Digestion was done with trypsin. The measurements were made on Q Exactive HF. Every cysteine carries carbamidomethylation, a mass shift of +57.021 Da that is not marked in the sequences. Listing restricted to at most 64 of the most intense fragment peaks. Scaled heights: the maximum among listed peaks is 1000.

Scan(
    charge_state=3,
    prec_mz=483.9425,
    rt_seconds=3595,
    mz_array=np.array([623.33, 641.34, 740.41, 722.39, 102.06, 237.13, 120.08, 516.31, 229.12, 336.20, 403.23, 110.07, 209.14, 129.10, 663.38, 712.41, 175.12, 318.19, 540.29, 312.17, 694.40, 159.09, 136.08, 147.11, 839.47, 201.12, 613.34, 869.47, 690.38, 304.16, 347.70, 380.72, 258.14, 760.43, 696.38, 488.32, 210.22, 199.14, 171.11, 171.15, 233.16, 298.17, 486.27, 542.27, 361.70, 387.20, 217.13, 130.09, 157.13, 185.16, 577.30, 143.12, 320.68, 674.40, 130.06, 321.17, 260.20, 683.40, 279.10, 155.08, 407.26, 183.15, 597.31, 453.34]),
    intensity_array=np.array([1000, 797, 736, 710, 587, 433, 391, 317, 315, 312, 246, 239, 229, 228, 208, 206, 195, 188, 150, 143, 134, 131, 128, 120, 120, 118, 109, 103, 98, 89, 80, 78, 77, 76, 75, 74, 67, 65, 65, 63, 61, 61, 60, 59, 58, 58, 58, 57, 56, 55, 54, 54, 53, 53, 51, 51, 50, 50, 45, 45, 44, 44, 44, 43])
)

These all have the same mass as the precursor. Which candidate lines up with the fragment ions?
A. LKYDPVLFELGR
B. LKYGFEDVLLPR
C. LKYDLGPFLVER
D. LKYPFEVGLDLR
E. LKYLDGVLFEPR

It's C: LKYDLGPFLVER.

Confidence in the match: 99%
Fragment annotation: y1 = 175.12, y2 = 304.16, y3 = 403.23, y4 = 516.31, y5 = 663.38, y6 = 760.43, y6++ = 380.72, b6 = 690.38, Imm-E = 102.06, Imm-F = 120.08, Imm-Y = 136.08